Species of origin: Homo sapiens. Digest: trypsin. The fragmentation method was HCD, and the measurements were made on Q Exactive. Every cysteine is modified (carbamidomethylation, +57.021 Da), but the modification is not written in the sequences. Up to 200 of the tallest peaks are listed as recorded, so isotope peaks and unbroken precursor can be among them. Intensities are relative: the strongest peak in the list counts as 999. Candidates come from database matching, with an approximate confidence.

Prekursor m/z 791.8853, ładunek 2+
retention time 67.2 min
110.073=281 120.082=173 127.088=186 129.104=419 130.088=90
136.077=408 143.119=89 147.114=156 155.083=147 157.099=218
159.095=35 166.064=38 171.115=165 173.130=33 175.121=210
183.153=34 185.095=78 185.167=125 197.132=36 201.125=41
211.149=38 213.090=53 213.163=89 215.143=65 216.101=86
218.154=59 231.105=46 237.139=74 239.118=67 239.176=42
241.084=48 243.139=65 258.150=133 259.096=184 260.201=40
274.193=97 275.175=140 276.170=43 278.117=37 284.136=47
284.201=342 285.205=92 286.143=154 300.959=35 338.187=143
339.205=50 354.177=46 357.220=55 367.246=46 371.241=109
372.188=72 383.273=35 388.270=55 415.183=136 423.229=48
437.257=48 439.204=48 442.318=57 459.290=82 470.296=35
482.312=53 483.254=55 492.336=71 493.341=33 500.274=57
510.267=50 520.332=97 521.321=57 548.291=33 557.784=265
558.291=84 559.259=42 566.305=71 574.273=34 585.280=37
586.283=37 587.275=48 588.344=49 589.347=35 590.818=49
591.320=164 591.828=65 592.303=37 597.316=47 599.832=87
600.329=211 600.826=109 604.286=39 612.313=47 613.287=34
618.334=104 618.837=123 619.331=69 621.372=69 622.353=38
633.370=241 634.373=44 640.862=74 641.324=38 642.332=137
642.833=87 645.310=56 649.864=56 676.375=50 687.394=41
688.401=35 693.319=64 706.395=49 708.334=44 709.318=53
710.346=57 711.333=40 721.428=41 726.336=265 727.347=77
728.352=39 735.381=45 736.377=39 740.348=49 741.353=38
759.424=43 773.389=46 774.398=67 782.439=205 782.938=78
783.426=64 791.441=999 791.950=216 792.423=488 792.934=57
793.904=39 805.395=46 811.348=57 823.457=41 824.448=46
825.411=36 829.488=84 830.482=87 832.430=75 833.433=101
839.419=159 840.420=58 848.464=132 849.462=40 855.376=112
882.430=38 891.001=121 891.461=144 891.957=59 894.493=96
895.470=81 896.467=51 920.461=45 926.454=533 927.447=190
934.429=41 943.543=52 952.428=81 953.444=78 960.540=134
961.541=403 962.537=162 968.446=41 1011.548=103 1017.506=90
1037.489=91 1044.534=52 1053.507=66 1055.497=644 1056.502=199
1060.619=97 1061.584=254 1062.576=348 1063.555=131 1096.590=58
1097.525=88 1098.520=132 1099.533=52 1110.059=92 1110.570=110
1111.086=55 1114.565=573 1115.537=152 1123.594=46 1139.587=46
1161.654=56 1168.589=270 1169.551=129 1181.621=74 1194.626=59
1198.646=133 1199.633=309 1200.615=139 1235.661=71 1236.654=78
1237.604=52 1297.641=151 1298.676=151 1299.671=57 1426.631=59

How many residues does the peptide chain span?
13 residues long.

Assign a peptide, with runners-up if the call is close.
{"GVEELESLCEVYR": "99%"}

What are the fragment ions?
a2 129.104
imm. Y 136.077
b2 157.099
y1 175.121
a3 258.150
b3 286.143
y2 338.187
b4 415.183
y3 437.257
b5-H2O 510.267
y4-H2O 548.291
y4 566.305
y5 726.336
y6 839.419
y6 isotope 840.420
y7 926.454
y8-H2O 1037.489
y8 1055.497
y8 isotope 1056.502
y9 1168.589

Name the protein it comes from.
Centromere protein F (CENPF, P49454), residues 1548 to 1560.

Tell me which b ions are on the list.
b2, b3 and b4.